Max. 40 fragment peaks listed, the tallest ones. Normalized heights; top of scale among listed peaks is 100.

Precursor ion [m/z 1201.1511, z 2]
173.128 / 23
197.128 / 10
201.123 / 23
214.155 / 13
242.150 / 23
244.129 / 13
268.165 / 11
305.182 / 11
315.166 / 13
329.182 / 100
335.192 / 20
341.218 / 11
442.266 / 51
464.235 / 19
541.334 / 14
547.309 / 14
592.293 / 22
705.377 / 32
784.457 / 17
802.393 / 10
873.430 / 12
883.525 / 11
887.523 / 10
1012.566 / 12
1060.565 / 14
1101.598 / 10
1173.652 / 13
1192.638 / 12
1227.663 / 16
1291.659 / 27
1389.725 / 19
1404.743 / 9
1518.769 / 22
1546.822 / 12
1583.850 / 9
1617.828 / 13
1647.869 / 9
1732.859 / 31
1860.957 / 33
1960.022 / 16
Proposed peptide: TVQIVKDVESQ(deam)INQILQETSK, probability 90%
Formula: C103H177N27O38
Calculated monoisotopic mass: 2400.2748 Da
Error: +5.4 ppm
Matched intensity: 76%
Backbone bonds with an ion: 14 of 20
Protein match: Extracellular solute-binding protein family 1 (Cthe_1020, A3DE73)
Protein positions: 439-459
Observed mass: 2400.288 Da
Residues the ladder does not order: T1-V2, S10-Q11, N13-I15, T19-K21
Explained peaks:
m/z 173.13: a2
m/z 201.12: b2
m/z 214.16: internal QI-CO
m/z 242.15: internal QI
m/z 244.13: internal KD
m/z 329.18: b3
m/z 335.19: y3
m/z 341.22: internal VQI
m/z 442.27: b4
m/z 464.24: y4
m/z 541.33: b5
m/z 592.29: y5
m/z 705.38: y6
m/z 784.46: b7
m/z 883.53: b8
m/z 1012.57: b9
m/z 1060.57: y9
m/z 1173.65: y10
m/z 1192.64: precursor-NH3^2+
m/z 1389.73: y12
m/z 1518.77: y13
m/z 1617.83: y14
m/z 1732.86: y15
m/z 1860.96: y16
m/z 1960.02: y17

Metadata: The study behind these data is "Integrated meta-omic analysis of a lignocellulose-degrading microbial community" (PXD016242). Sample conditions: organism: SEM1b microbial consortium (Ruminiclostridium thermocellum, Coprothermobacter proteolyticus, Methanothermobacter thermautotrophicus and others); material: cells from culture; medium: spruce cellulose medium; time: 23 h. Digest: trypsin. These are HCD spectra acquired on Q Exactive.